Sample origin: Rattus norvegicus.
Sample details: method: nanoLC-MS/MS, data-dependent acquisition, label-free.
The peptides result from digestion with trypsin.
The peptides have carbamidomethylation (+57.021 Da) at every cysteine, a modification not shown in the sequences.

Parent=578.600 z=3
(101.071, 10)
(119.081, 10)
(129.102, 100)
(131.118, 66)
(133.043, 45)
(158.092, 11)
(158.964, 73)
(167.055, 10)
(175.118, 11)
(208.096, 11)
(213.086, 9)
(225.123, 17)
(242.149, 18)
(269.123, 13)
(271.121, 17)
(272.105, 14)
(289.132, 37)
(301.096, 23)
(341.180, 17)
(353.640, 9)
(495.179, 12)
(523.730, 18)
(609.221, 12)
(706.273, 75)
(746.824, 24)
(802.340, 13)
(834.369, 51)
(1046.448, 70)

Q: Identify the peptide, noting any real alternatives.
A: LQGTCKPDKPNCCR
Certainty: very high

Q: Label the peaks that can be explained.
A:
* 175.118 = y1
* 495.179 = y3
* 609.221 = y4
* 706.273 = y5
* 353.640 = y5 2+
* 834.369 = y6
* 1046.448 = y8
* 523.730 = y8 2+
* 746.824 = y12 2+
* 242.149 = b2
* 158.092 = y1-NH3
* 802.340 = y13-NH3 2+
* 225.123 = b2-NH3
* 213.086 = PD internal
* 289.132 = CK internal
* 341.180 = KPD internal
* 101.071 = imm(Q)
* 133.043 = imm(C(cam))